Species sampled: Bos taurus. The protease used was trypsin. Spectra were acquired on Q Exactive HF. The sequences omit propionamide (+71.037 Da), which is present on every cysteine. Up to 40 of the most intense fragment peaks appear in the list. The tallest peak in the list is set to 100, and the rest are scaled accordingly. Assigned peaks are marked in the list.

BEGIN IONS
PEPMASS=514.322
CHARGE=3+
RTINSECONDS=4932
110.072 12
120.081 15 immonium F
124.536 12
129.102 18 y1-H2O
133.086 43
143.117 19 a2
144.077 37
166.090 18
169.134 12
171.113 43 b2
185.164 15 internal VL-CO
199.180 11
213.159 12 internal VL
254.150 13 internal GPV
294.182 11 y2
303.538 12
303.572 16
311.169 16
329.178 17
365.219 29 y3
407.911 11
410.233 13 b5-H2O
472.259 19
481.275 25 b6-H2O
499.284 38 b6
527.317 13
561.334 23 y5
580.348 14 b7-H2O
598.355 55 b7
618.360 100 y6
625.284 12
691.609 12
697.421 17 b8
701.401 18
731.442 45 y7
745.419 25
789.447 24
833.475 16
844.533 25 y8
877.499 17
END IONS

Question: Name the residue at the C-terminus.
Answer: K, that is, lysine.

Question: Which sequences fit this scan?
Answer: VAVASAVVLLGPVAFK, very high

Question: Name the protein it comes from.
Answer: Molybdenum cofactor biosynthesis protein 1 (MOCS1, Q1JQD7), residues 502 to 517; the same sequence is also encoded elsewhere (other genes: 1).